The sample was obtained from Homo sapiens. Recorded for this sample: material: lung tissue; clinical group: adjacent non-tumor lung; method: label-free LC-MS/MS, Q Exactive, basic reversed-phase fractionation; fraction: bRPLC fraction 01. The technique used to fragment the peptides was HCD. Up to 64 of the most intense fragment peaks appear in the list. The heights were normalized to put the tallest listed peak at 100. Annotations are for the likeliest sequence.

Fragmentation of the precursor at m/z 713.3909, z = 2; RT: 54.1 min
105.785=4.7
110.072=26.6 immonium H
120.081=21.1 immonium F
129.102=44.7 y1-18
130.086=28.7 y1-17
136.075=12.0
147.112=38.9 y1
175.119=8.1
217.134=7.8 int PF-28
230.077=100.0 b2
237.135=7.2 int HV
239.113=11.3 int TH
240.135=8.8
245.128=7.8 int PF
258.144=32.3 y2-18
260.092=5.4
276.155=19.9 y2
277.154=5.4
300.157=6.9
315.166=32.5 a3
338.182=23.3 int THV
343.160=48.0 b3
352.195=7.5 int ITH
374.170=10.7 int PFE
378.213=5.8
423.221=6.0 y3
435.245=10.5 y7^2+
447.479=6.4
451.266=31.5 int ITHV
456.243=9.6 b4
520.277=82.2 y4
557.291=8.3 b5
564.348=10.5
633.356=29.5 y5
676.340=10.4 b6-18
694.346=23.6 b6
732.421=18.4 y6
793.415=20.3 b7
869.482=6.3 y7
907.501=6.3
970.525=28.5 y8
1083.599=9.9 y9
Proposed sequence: [Carbamyl]-DALITHVLPFEK
Est. probability: 0.99
Next best: n/a
Modified residues: carbamylation on the N-terminus | Formula: C66H104N16O19 | Monoisotopic mass: 1424.7664 Da | Error: +0.6 ppm | Matched intensity: 90% | Stretches of unproven order: D1-A2